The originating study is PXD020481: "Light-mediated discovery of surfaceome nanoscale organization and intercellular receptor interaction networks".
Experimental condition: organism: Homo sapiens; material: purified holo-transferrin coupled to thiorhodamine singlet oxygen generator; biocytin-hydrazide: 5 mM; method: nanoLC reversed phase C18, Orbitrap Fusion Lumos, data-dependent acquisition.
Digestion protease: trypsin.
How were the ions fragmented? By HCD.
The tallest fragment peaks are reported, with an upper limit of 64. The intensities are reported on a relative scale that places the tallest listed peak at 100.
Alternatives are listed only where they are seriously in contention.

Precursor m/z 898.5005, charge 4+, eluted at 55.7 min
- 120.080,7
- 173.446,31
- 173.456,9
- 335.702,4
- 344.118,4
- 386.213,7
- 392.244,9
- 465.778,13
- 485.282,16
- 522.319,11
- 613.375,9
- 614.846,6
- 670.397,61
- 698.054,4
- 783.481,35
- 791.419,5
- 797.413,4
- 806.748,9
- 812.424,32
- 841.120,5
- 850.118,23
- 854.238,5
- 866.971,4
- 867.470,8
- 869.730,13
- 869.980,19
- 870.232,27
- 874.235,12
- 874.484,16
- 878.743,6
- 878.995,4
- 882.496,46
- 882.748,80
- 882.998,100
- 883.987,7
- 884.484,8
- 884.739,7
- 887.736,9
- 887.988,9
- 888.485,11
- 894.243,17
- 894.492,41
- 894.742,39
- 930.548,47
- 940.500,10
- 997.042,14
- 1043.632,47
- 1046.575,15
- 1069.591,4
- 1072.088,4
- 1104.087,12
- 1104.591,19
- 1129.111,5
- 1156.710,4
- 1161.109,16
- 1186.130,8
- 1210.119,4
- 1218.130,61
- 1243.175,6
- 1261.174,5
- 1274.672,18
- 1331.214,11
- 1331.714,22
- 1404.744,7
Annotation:
  386.213 y(3) +NRP
  485.282 y(4) +V
  613.375 y(5) +K
  670.397 y(6) +G
  335.702 y(6)^2
  783.481 y(7) +L
  392.244 y(7)^2
  930.548 y(8) +F
  465.778 y(8)^2
  1043.632 y(9) +L
  522.319 y(9)^2
  1156.710 y(10) +I
  870.232 y(29)^4
  614.846 b(10)^2
  866.971 b(14)^2
  940.500 b(15)^2 +F
  997.042 b(16)^2 +I
  1046.575 b(17)^2 +V
  698.054 b(17)^3
  1104.087 b(18)^2 +D
  1161.109 b(19)^2 +N
  1218.130 b(20)^2 +N
  812.424 b(20)^3
  1274.672 b(21)^2 +I
  850.118 b(21)^3
  1331.214 b(22)^2 +L
  1404.744 b(23)^2 +F
  882.496 precursor-CH4SO^4
  894.243 precursor-NH3^4
  344.118 int DNN
  120.080 Imm-F
  867.470 b(14)^2 M+1
  882.748 precursor-CH4SO^4 M+1
  882.998 precursor-CH4SO^4 M+2
  894.492 precursor-NH3^4 M+1
  894.742 precursor-NH3^4 M+2
  1104.591 b(18)^2 M+1
  1331.714 b(22)^2 M+1
Candidate: LNSQRLVFNRPFLM[Oxidation]FIVDNNILFLGKVNRP (confidence 98%)
Modifications: oxidation on M14; Elemental formula: C166H264N46O41S; Calculated mass: 3589.9708 Da; Share of listed intensity explained: 80%; Bond coverage: 16 of 29; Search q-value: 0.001; Organism: Homo sapiens; Stretches of unproven order: N2-R10, P11-M14, N28-P30